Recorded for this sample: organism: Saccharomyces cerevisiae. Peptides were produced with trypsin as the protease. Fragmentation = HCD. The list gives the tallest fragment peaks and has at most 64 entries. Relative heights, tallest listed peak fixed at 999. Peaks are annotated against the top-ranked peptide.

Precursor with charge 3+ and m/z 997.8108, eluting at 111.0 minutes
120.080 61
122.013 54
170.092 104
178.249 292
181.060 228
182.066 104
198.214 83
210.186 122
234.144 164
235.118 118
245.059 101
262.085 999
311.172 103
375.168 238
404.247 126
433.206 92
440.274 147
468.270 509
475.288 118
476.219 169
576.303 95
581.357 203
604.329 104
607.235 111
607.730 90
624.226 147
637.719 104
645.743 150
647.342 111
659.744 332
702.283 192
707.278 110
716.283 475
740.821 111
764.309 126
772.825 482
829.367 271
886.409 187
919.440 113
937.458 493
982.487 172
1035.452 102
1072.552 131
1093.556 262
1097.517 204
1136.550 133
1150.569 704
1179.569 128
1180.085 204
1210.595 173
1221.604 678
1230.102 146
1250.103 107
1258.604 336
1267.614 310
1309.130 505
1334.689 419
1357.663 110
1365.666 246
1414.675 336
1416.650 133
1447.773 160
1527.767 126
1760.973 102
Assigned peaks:
* 234.144 = y2
* 404.247 = y4
* 475.288 = y5
* 604.329 = y6
* 937.458 = y9
* 1093.556 = y11
* 1150.569 = y12
* 1221.604 = y13
* 1334.689 = y14
* 1447.773 = y15
* 1179.569 = y23++
* 1230.102 = y24++
* 1258.604 = y25++
* 1309.130 = y26++
* 1365.666 = y27++
* 262.085 = b2
* 375.168 = b3
* 476.219 = b4
* 919.440 = y9-H2O
* 1250.103 = y25-NH3++
* 245.059 = b2-NH3
* 311.172 = b3-CH4SO
* 433.206 = internal VGEF
* 120.080 = immonium F
Possible sequences:
1. NM(+15.99)ITGTSQADC(+71.04)AILIIAGGVGEFEAGISK plus a potassium ion in place of a proton (+37.956 Da), site not determined, probability 40%
Precursor neutral mass: 2990.411 Da